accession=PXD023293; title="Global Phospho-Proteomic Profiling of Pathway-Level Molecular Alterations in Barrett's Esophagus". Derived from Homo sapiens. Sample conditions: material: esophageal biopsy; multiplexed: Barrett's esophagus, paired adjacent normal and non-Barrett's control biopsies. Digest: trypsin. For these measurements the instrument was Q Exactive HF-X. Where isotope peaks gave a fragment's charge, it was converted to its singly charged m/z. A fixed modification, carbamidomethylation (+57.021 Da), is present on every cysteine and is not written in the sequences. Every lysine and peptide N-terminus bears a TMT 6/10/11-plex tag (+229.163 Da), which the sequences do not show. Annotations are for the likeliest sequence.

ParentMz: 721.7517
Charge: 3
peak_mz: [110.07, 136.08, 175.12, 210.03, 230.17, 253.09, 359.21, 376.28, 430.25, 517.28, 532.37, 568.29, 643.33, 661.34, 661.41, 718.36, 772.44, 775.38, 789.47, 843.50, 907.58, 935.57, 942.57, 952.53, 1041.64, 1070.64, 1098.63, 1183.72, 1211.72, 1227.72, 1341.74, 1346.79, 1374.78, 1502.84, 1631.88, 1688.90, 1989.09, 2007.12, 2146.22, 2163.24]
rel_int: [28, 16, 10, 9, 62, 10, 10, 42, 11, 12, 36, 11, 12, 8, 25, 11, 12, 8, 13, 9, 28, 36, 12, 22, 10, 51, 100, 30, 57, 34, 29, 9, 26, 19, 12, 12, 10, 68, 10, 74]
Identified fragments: 376.28 is y1 +K | 532.37 is y3 +GV | 661.41 is y4 +E | 789.47 is y5 +Q | 952.53 is y6 +Y | 935.57 is b5 | 1098.63 is b6 +Y | 1211.72 is b7 +I | 1374.78 is b8 +Y | 1502.84 is b9 +Q | 1631.88 is b10 +E | 1688.90 is b11 +G | 772.44 is y5-NH3 | 907.58 is a5 | 1070.64 is a6 | 1183.72 is a7 | 1346.79 is a8 | 2163.24 is precursor | 136.08 is imm. Y | 230.17 is cleaved tag
Interpretation: SGKGFYIYQEGVK, 0.99
Chemical formula: C93[13C]12H162N19[15N]3O26
Mass error: -0.5 ppm
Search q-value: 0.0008
From protein: Trifunctional enzyme subunit alpha, mitochondrial (HADHA, P40939)
Residues: 632-644
Observed mass: 2162.233 Da
Order not shown by the fragments: S1-F5